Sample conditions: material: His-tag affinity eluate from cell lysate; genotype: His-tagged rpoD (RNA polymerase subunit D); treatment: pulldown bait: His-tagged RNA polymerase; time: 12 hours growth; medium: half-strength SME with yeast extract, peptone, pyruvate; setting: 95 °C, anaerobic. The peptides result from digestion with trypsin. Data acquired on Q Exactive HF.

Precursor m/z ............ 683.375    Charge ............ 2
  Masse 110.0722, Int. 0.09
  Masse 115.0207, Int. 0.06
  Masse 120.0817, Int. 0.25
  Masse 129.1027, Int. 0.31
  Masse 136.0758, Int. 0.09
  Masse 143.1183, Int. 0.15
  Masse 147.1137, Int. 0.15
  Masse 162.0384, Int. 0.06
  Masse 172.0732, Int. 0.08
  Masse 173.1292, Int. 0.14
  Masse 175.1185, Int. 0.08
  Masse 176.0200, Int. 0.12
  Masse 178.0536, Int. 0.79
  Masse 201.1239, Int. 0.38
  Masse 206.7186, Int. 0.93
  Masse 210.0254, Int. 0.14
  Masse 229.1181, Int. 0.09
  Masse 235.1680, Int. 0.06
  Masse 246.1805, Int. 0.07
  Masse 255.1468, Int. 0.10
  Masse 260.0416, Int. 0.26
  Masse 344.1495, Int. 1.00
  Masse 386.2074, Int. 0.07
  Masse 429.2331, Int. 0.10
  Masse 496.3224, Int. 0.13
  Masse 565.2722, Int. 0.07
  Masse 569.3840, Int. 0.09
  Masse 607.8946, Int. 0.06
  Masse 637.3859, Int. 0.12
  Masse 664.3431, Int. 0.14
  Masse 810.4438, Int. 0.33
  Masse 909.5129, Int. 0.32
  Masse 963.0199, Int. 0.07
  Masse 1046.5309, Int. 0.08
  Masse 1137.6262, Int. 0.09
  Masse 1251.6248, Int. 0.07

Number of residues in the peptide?
The peptide is 12 residues long.

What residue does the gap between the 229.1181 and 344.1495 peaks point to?
A residue mass of 115.0269, that of aspartate (D), matches the observed gap of 115.0314.

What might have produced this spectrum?
LDDIVGQEHIVK
Reliability: high
Lower-ranked matches: none

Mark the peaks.
ion	m/z
y1	147.1137
y2	246.1805
y4	496.3224
y7	810.4438
y8	909.5129
y10	1137.6262
b2	229.1181
b3	344.1495
y1-H2O	129.1027
a2	201.1239
imm H	110.0722

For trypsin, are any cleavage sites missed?
No missed cleavages.

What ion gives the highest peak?
m/z 344.1495 is b3: the first 3 residues (LDD), charge 1+.